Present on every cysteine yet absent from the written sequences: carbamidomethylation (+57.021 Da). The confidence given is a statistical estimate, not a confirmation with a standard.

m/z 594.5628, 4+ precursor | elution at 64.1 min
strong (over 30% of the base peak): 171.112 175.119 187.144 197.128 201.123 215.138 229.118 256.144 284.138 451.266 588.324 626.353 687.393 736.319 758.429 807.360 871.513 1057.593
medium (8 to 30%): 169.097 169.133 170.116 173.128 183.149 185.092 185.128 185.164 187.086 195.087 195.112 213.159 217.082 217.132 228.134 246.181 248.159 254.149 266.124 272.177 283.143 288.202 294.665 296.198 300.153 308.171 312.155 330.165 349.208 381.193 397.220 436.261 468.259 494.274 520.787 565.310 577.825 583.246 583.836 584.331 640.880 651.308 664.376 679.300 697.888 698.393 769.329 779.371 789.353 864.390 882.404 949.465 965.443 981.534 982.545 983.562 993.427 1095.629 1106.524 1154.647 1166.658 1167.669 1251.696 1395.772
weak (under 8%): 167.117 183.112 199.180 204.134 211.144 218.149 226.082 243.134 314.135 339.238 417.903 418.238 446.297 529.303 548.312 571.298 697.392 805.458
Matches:
1. ELSETHGAWLPPWLAVHYLR | very strong
Modified residues: none | Calculated monoisotopic mass: 2374.2222 Da | Error: -0.1 ppm | Bonds covered: 12 of 19 | Neutral mass: 2374.222 Da | Stretches of unproven order: E1-L2, E4-L10
Explained peaks: 175.119 y1; 215.138 a2; 243.134 b2; 266.124 int(HGA); 288.202 y2; 294.665 y4^2; 308.171 int(AVH); 312.155 b3-H2O; 330.165 b3; 381.193 int(PPW); 397.220 int(WLP); 417.903 y10^3; 418.238 y10^3+i; 436.261 y7^2; 451.266 y3; 468.259 int(AWLP); 494.274 int(WLPP); 520.787 y8-NH3^2; 529.303 y8^2; 565.310 int(PPWLA); 571.298 y4-NH3; 577.825 y9^2; 588.324 y4; 626.353 y10^2; 664.376 int(PPWLAV); 679.300 b6-H2O; 687.393 y5; 736.319 b7-H2O; 758.429 y6; 807.360 b8-H2O; 871.513 y7; 1057.593 y8; 1106.524 b10-H2O; 1154.647 y9; 1251.696 y10

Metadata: Enzyme: trypsin. Note that fragmentation was by HCD.